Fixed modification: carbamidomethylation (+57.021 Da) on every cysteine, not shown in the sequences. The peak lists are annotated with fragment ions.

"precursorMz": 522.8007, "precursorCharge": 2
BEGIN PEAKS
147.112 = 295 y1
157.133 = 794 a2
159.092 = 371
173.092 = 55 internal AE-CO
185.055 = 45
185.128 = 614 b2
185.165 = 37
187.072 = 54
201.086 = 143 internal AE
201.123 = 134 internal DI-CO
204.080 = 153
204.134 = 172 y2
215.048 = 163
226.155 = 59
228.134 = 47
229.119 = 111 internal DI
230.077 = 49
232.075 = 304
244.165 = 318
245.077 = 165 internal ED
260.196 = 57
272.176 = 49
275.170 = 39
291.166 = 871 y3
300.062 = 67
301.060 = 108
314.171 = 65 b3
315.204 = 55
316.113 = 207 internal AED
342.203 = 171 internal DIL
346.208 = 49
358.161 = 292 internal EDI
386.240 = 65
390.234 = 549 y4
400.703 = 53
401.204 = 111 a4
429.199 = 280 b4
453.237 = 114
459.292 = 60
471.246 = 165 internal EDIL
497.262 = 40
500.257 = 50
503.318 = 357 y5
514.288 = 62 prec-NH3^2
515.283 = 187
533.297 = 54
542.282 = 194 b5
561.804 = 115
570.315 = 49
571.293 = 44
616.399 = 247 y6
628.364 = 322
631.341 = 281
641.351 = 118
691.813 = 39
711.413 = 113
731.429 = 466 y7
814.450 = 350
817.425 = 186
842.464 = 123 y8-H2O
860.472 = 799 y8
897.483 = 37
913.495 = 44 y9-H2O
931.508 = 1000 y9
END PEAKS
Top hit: IAEDILVSGK
ID confidence: near certain, 99%
Precursor mass error: +0.5 ppm | Matched intensity: 66% | Bond coverage: 9 of 9 | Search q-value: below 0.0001 | Source protein: thymidine phosphorylase (B9G79_00445, A0A1Z3N3V4) | Residues: 306-315 | Measured neutral mass: 1043.587 Da | Stretches of unproven order: none

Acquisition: Recorded for this sample: organism: Bdellovibrio bacteriovorus; material: cells; extract: whole cell extract; method: Q Exactive, HCD, 120 min gradient. Protein cleavage by trypsin. Ions fragmented via HCD.